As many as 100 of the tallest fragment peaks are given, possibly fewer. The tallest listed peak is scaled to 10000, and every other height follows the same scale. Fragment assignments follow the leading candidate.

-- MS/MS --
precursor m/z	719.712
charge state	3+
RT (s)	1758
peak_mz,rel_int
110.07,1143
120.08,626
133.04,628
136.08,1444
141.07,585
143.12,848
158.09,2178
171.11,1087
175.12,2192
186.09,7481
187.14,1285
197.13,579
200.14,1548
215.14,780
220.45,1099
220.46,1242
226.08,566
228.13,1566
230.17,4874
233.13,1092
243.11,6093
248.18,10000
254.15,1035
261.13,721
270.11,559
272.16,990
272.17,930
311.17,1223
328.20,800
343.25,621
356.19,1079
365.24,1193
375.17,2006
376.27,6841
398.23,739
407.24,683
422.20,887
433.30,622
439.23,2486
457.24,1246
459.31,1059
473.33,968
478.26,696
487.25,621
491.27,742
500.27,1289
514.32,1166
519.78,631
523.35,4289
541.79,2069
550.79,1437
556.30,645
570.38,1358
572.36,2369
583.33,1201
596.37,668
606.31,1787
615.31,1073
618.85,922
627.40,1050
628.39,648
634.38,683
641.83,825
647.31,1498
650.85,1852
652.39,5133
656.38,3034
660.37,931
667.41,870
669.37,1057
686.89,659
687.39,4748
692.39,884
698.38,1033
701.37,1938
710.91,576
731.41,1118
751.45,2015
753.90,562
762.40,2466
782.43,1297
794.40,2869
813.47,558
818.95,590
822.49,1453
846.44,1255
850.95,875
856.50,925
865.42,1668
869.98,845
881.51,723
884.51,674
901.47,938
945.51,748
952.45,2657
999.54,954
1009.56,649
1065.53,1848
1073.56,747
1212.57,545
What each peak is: 376.27 y1 +K[+229.1629], 660.37 y3 +HM[+15.9949], 731.41 y4 +A, 846.44 y5 +D, 945.51 y6 +V, 1073.56 y7 +Q, 650.85 y10²⁺ +GGI, 701.37 y11²⁺ +T, 794.40 y13²⁺ +GE, 850.95 y14²⁺ +I, 901.47 y15²⁺ +T, 186.09 b2 +NA, 243.11 b3 +G, 356.19 b4 +L, 457.24 b5 +T, 459.31 y2-CH4SO, 596.37 y3-CH4SO, 667.41 y4-CH4SO, 782.43 y5-CH4SO, 881.51 y6-CH4SO, 1009.56 y7-CH4SO, 618.85 y10-CH4SO²⁺, 669.37 y11-CH4SO²⁺, 762.40 y13-CH4SO²⁺, 226.08 b3-NH3, 439.23 b5-H2O, 158.09 a2, 328.20 a4, 698.38 precursor-CH4SO³⁺, 228.13 int. GGI, 254.15 int. GLT-H2O, 272.16 int. GLT, 110.07 imm(H), 230.17 cleaved tag
Interpretation: NAGLTIGETGGIQVDAHM[+15.9949]K[+229.1629]
Match confidence: very strong
Monoisotopic mass: 2156.1099 Da; Measured neutral mass: 2156.114 Da; Residues the ladder does not order: N1-A2, G7-E8, G10-I12, H17-M18

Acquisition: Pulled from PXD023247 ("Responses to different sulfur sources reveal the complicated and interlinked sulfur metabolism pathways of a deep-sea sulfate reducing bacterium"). The sample was taken from Oceanidesulfovibrio marinus. Experimental condition: run type: fraction series; strain: CS1; material: cells. Digestion was done with trypsin. For these measurements the instrument was Q Exactive Plus and fragmentation was done by HCD.